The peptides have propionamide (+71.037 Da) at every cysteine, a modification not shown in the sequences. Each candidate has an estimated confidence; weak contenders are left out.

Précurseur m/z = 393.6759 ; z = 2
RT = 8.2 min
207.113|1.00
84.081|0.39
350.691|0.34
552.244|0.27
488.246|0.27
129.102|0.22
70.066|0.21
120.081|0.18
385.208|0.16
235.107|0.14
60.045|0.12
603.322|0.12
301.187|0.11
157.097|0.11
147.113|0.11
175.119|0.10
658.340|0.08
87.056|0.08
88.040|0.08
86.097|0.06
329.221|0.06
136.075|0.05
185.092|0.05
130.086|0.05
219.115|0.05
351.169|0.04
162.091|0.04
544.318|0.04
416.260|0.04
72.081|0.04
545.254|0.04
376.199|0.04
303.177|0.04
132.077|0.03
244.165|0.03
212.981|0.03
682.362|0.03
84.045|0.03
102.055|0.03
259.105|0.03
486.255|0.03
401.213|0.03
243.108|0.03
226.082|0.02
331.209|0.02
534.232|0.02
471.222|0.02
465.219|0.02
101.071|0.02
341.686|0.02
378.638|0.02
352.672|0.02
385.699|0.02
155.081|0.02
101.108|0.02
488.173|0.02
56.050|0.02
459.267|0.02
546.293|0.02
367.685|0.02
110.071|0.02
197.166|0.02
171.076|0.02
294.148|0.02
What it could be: {"SFSNGM[Oxidation]K": "favoured, 80%", "something else": "outside chance, 20%"}
What each peak is:
a1: 60.045
imm. K-NH3: 84.081
imm. N: 87.056
imm. K: 101.108
imm. F: 120.081
y1-H2O: 129.102
y1-NH3: 130.086
y1: 147.113
a2: 207.113
b2: 235.107
internal-SNG: 259.105
y2: 294.148
y3: 351.169
y4-CH4SO: 401.213
y5-CH4SO: 488.246
y5-H2O: 534.232
y5: 552.244

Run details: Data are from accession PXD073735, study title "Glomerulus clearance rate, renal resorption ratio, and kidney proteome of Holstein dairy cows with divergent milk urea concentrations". The sample material stems from Bos taurus. Sample conditions: strain: German Holstein; material: kidney cortex and medulla; medium: total mixed ration, 15% crude protein. The protease used was trypsin. Recorded on Q Exactive HF.